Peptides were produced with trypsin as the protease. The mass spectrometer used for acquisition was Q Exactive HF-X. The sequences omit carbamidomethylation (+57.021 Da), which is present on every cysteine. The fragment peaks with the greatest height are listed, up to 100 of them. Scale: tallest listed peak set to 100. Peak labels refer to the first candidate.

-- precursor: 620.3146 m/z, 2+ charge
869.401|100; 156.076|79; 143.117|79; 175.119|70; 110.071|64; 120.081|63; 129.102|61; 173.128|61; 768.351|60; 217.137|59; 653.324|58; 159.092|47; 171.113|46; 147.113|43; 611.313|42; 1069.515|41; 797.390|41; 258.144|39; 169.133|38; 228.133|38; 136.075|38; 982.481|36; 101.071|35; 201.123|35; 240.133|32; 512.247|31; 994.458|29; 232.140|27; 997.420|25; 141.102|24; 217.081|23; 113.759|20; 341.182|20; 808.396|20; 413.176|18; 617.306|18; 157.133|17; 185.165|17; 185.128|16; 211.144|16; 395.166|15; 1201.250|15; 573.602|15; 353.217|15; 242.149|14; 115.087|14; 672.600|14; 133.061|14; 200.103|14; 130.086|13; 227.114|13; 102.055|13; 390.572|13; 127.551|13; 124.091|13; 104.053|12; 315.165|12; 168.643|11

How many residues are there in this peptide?
Length: 11 residues.

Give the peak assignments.
- 102.06: imm E
- 136.08: imm Y
- 143.12: a2+
- 171.11: b2+
- 175.12: y1+
- 240.13: b3-H2O+
- 258.14: b3+
- 353.22: b4-H2O+
- 611.31: precursor-H2O++
- 653.32: y5+
- 768.35: y6+
- 869.40: y7+
- 982.48: y8+
- 1069.52: y9+

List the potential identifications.
GLSLTDSVYER 0.99

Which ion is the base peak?
m/z 869.401 is labelled y7+, which refers to the last 7 residues (TDSVYER), charge 1+.

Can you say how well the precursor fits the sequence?
+0.3 ppm, based on a calculated m/z of 620.3144.